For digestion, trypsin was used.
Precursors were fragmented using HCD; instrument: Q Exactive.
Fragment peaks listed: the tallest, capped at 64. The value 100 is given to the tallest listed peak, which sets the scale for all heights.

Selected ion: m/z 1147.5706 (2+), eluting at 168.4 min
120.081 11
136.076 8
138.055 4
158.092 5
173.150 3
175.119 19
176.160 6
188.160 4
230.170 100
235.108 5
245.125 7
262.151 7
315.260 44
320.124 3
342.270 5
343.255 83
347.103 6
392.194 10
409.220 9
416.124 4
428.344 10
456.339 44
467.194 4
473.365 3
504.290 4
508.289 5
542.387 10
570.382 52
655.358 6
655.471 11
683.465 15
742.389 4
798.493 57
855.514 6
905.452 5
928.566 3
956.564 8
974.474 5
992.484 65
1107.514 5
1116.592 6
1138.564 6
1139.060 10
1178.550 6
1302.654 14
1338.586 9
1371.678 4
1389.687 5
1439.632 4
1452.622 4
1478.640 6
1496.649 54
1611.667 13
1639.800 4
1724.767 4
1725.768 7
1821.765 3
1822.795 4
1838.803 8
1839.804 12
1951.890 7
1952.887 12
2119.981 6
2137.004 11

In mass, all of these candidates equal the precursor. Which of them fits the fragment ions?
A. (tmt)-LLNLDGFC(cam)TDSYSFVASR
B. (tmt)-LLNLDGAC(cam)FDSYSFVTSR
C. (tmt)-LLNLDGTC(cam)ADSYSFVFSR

(tmt)-LLNLDGTC(cam)ADSYSFVFSR, labeled C. b and y ions matched in the spectrum: 15 for A, 15 for B and 28 for C.

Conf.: 99%
Peak labels: 120.081 [immonium F] | 136.076 [immonium Y] | 158.092 [y1-NH3+] | 175.119 [y1+] | 230.170 [whole tag] | 235.108 [internal SF] | 245.125 [y2-NH3+] | 262.151 [y2+] | 315.260 [a1+] | 343.255 [b1+] | 347.103 [internal C(cam)AD] | 392.194 [y3-NH3+] | 409.220 [y3+] | 428.344 [a2+] | 456.339 [b2+] | 508.289 [y4+] | 542.387 [a3+] | 570.382 [b3+] | 655.358 [y5+] | 655.471 [a4+] | 683.465 [b4+] | 742.389 [y6+] | 798.493 [b5+] | 855.514 [b6+] | 905.452 [y7+] | 928.566 [a7+] | 956.564 [b7+] | 974.474 [y8-H2O+] | 992.484 [y8+] | 1107.514 [y9+] | 1116.592 [b8+] | 1138.564 [prec-H2O++] | 1139.060 [prec-NH3++] | 1178.550 [y10+] | 1302.654 [b10+] | 1338.586 [y11+] | 1371.678 [b11-H2O+] | 1389.687 [b11+] | 1439.632 [y12+] | 1478.640 [y13-H2O+] | 1496.649 [y13+] | 1611.667 [y14+] | 1639.800 [b13+] | 1724.767 [y15+] | 1725.768 [y15+ isotope] | 1821.765 [y16-NH3+] | 1838.803 [y16+] | 1839.804 [y16+ isotope] | 1951.890 [y17+] | 1952.887 [y17+ isotope]